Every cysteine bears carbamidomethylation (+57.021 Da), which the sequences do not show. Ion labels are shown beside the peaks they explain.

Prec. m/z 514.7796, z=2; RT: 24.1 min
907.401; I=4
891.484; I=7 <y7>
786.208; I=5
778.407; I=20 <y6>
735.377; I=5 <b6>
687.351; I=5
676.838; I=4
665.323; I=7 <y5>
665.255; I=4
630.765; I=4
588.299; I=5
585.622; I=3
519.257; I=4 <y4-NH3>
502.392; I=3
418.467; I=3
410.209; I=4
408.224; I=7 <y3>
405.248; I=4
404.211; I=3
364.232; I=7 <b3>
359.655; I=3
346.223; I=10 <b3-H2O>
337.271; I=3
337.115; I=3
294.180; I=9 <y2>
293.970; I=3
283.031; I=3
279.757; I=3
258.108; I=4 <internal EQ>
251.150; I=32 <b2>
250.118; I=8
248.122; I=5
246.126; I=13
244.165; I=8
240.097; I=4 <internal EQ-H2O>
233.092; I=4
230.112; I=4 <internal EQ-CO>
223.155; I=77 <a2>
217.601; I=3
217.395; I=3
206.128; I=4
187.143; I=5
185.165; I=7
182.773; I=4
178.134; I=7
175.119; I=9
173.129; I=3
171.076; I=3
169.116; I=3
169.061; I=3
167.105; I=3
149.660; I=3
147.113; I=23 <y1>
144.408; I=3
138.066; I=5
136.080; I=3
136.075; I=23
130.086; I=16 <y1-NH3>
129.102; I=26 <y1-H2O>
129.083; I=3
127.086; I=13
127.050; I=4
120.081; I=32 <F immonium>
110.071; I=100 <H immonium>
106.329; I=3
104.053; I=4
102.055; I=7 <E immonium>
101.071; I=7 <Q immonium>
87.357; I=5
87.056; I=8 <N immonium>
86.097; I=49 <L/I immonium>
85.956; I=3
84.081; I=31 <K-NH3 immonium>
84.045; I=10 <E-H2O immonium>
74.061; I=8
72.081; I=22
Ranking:
1. HIIEQNFK [0.99]
Modifications: none; Formula: C47H73N13O13; Error: -0.4 ppm; Intensity explained: 65%; Bonds covered: 6 of 7; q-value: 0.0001; Observed mass: 1027.545 Da; Stretches of unproven order: E4-Q5

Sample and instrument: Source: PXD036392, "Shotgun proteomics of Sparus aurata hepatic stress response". Biological source: Sparus aurata. Conditions of this sample: material: liver; trial: overcrowding; time: 54 days. Digestion protease: trypsin. What were the spectra measured on? Q Exactive.